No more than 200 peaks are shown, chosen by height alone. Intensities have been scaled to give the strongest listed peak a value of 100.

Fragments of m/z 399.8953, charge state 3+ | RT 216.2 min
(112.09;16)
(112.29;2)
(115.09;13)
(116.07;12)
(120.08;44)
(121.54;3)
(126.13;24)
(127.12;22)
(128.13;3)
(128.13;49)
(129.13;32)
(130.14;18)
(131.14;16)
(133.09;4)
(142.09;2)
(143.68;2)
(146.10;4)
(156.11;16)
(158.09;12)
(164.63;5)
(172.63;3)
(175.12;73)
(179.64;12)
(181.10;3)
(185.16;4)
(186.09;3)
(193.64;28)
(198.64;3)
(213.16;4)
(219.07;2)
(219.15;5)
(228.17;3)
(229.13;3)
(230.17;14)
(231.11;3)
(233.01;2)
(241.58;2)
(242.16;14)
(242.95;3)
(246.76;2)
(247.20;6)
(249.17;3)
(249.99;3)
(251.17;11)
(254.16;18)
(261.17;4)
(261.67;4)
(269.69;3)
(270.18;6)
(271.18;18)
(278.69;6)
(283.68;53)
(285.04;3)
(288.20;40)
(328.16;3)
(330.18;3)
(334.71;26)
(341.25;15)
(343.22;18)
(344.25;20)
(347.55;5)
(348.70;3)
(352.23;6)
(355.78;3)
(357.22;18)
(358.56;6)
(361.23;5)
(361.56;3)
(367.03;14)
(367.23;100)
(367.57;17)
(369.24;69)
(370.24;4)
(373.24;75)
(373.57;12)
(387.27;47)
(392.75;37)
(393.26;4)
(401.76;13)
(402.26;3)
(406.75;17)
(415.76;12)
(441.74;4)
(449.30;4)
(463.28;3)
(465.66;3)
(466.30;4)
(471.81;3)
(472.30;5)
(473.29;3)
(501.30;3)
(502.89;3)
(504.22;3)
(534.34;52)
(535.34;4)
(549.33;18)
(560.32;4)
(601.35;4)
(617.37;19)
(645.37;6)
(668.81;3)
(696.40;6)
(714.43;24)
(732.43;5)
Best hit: [+229.1629]-RPT[+79.9663]FVLR
Confidence: 99%
Lower-ranked matches: none
Modified residues: a TMT 6/10/11-plex tag on the N-terminus and phosphorylation on T3 | Molecular formula: C49[13C]4H90N14[15N]O14P | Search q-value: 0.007 | Taxon: Chlamydomonas reinhardtii | Neutral mass: 1196.664 Da
Peak assignments: 112.09 (imm R-NH3), 120.08 (imm F), 126.13 (tag reporter), 127.12 (tag reporter), 128.13 (tag reporter), 128.13 (tag reporter), 129.13 (tag reporter), 130.14 (tag reporter), 131.14 (tag reporter), 158.09 (y1-NH3), 175.12 (y1), 185.16 (int(VL-CO)), 193.64 (b1 2+), 213.16 (int(VL)), 230.17 (whole tag), 242.16 (b2 2+), 271.18 (y2-NH3), 283.68 (b3-H3PO4 2+), 288.20 (y2), 357.22 (b4-H3PO4 2+), 367.23 (prec-H3PO4 3+), 367.57 (prec-H3PO4 3+ M+1), 387.27 (y3), 406.75 (b5-H3PO4 2+), 466.30 (b2-NH3), 534.34 (y4), 535.34 (y4 M+1), 617.37 (y5-H3PO4), 714.43 (y6-H3PO4)

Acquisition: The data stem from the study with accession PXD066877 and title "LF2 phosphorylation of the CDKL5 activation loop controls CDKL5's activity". This sample is of Chlamydomonas reinhardtii origin. Sample details: method: TMT 6-plex, Q Exactive Plus. The protein sample was treated with trypsin for digestion. Peptides were fragmented with HCD.